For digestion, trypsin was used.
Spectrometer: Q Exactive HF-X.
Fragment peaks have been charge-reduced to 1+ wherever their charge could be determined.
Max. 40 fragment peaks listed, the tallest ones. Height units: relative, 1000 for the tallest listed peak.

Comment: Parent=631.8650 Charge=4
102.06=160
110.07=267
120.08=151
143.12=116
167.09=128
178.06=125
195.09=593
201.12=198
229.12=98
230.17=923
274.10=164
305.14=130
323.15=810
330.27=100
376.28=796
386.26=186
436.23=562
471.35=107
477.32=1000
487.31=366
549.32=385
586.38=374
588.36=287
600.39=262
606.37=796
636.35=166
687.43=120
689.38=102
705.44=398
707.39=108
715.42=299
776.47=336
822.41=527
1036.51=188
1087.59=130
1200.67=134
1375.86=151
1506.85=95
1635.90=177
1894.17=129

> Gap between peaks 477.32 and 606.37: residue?
The interval measures 129.05 and matches glutamate (E), residue mass 129.04.

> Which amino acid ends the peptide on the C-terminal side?
Lysine, symbol K.

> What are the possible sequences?
GHQLLSADVDIK[TMT6plex]ELAVETK[TMT6plex] (confidence 0.99)

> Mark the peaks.
y1 = 376.28; y2 = 477.32; y3 = 606.37; y4 = 705.44; y5 = 776.47; y8 = 1375.86; b2 = 195.09; b3 = 323.15; b4 = 436.23; b5 = 549.32; b6 = 636.35; b7 = 707.39; b8 = 822.41; b10 = 1036.51; b12 = 1506.85; b13 = 1635.90; y3-H2O = 588.36; y4-H2O = 687.43; b3-H2O = 305.14; b7-H2O = 689.38; a2 = 167.09; internal LS = 201.12; internal DI = 229.12; internal SAD = 274.10; internal IK[TMT6plex] = 471.35; internal K[TMT6plex]E = 487.31; internal DIK[TMT6plex] = 586.38; internal IK[TMT6plex]E = 600.39; internal DIK[TMT6plex]E = 715.42; immonium E = 102.06; immonium H = 110.07; tag ion = 230.17

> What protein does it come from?
Vesicle-fusing ATPase (NSF, P46459), residues 416 to 434.

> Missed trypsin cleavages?
1 altogether: after K12.

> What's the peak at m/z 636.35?
m/z 636.35 is labelled b6, which refers to the first 6 residues (GHQLLS), charge 1+.

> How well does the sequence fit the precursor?
theoretical_mz=631.8651; error=-0.2 ppm.